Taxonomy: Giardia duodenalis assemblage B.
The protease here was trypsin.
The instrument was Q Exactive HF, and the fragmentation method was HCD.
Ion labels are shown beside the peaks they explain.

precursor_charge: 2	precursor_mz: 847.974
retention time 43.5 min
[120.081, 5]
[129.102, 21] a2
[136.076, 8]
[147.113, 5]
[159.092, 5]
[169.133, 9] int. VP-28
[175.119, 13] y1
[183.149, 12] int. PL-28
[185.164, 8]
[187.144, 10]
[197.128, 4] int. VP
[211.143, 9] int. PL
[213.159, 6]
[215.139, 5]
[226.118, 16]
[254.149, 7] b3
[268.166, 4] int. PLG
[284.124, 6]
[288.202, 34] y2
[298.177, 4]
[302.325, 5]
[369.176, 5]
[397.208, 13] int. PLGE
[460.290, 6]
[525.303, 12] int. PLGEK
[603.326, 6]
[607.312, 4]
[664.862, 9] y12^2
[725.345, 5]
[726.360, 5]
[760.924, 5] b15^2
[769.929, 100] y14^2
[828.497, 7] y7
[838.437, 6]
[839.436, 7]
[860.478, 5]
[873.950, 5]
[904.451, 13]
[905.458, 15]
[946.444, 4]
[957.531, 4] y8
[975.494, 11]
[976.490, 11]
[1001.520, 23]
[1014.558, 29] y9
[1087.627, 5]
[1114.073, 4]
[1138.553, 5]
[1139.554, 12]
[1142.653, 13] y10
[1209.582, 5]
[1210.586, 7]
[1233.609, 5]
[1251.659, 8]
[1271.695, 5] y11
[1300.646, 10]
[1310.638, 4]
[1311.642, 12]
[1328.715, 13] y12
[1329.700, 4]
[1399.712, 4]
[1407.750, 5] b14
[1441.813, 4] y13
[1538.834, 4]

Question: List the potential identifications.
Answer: GVPLGEKGEALLQDLR 99%

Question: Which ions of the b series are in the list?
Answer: b3, b14 and b15.

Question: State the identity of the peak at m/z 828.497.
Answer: m/z 828.497 is y7: the last 7 residues (ALLQDLR), charge 1+.

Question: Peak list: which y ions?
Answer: y1, y2, y7, y8, y9, y10, y11, y12, y13 and y14.